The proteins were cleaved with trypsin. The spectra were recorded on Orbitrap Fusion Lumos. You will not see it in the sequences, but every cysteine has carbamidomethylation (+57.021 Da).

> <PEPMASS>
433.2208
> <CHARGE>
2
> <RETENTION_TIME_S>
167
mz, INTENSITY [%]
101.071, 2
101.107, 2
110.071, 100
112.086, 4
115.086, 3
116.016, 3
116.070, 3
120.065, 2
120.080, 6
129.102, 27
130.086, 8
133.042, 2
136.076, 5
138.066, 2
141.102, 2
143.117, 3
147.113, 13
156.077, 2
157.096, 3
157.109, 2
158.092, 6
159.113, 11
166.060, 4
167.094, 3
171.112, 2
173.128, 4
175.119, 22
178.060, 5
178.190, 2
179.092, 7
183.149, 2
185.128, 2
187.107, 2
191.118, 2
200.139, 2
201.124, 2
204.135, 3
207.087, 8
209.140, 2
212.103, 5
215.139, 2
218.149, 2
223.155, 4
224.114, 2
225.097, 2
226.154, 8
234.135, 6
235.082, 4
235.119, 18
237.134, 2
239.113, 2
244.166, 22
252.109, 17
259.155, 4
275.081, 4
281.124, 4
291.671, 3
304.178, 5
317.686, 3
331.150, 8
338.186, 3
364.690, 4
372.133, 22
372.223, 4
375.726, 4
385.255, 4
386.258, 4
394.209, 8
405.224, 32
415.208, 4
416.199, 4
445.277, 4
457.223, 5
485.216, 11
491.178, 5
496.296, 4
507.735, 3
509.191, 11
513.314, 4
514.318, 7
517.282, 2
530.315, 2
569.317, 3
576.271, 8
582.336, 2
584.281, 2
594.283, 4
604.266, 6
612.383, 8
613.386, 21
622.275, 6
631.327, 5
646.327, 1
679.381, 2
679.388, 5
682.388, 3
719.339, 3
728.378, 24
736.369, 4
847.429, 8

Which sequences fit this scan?
HPNCLPK (confidence 99%)

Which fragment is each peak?
imm. H (110.071), y1-H2O (129.102), y6 (728.378), y2 (244.166), internal-PNC (372.133), b2 (235.119), y1 (147.113), b4 (509.191), internal-PNCL (485.216), b3-H2O (331.150), y2-H2O (226.154), y1-NH3 (130.086), b5 (622.275), b5-H2O (604.266), b4-H2O (491.178), y5 (631.327), a5 (594.283), y6 2+ (364.690), b6 (719.339), imm. C(cam) (133.042), y4 (517.282), imm. K (101.107)

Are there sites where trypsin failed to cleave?
None present.

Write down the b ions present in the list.
b2, b4, b5 and b6.

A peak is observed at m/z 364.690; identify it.
Ion: y6 2+. m/z: 364.690. Corresponds to the last 6 residues (PNCLPK), charge 2+.

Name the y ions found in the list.
y1, y2, y4, y5 and y6.